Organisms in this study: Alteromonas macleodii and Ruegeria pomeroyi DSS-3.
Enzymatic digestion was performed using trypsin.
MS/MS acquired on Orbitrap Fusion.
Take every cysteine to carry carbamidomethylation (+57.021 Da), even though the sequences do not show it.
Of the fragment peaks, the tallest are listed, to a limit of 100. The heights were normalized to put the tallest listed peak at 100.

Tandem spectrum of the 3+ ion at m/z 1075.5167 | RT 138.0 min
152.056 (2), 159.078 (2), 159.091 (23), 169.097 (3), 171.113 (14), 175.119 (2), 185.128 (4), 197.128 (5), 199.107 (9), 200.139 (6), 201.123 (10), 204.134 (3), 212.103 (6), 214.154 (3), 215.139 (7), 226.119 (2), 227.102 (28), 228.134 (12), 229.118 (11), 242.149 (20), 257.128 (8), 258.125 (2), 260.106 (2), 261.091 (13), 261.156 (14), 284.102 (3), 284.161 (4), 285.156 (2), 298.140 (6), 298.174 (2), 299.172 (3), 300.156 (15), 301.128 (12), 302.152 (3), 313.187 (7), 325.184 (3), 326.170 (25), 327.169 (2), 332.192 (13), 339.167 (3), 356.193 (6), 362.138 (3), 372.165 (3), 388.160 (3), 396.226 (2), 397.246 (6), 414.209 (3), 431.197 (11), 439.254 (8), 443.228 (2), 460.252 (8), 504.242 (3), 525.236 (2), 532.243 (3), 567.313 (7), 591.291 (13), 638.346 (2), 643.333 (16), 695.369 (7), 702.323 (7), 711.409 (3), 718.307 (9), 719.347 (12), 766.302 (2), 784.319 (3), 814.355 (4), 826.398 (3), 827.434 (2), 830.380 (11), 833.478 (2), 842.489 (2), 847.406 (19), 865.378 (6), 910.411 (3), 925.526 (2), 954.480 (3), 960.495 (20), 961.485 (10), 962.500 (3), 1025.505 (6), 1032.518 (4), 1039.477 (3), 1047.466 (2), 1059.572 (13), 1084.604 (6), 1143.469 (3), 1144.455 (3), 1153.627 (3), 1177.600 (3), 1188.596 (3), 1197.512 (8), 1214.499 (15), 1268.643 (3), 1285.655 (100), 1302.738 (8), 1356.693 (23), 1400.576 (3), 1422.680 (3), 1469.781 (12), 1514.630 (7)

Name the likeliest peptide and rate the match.
AVMETGEFDYAWNLQLAPEVIQQMQAGGK
Confidence: 99%
Other possibilities: none

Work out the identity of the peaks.
159.078 internal TG, 159.091 W immonium, 169.097 internal AP, 171.113 b2, 185.128 internal LA, 199.107 internal PE-28, 200.139 internal NL-28, 201.123 internal EV-28, 204.134 y2, 214.154 internal LQ-28, 227.102 internal PE, 228.134 internal NL, 229.118 internal EV, 242.149 internal LQ, 258.125 internal AW, 260.106 internal QM, 261.091 internal ME, 261.156 y3, 298.140 internal APE, 301.128 internal WN, 302.152 b3, 313.187 internal QLA, 326.170 internal PEV, 332.192 y4, 356.193 internal NLQ, 362.138 internal MET, 372.165 internal AWN, 431.197 b4, 439.254 internal PEVI, 443.228 y5-17, 460.252 y5, 532.243 b5, 567.313 internal PEVIQ, 591.291 y6, 643.333 y12^2+, 695.369 internal PEVIQQ, 702.323 y7-17, 718.307 b7, 719.347 y7, 830.380 y8-17, 847.406 y8, 865.378 b8, 960.495 y9, 1059.572 y10, 1143.469 b10, 1188.596 y11, 1214.499 b11, 1268.643 y12-17, 1285.655 y12, 1356.693 y13, 1400.576 b12, 1469.781 y14, 1514.630 b13

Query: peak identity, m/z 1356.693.
The peak at m/z 1356.693 is y13: the last 13 residues (APEVIQQMQAGGK), charge 1+.

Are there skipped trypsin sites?
Zero missed sites.